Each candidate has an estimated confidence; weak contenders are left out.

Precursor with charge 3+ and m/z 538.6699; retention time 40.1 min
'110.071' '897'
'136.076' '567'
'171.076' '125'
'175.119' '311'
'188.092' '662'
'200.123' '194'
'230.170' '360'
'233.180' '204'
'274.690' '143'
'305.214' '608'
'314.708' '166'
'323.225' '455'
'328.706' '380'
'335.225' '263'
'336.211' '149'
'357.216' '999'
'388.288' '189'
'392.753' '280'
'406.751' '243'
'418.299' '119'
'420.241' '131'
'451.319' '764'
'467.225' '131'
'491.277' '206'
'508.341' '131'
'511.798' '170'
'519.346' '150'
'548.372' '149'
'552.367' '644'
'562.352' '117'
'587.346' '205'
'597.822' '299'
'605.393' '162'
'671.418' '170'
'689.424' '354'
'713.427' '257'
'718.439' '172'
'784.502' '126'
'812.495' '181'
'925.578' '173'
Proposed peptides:
1) (tmtpro)-LTHGVLHTK(tmtpro) 99%
Calculated mass: 1612.9910 Da
Precursor error: -1.9 ppm
Intensity explained: 54%
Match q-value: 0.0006
Protein match: 5'-3' exonuclease PLD3 (PLD3, Q8IV08)
Protein positions: 195-203
Taxon: Homo sapiens
Peak assignments:
451.319  y1+
552.367  y2+
689.424  y3+
418.299  b1+
519.346  b2+
328.706  b3++
713.427  b4+
357.216  b4++
812.495  b5+
406.751  b5++
925.578  b6+
671.418  y3-H2O+
336.211  y3-H2O++
784.502  y4-H2O+
392.753  y4-H2O++
110.071  Imm-H
305.214  tag ion

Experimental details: Sample source (organism): Homo sapiens. Proteolytic enzyme: trypsin. Peptides were fragmented with HCD and the spectra were recorded on Orbitrap Exploris 480.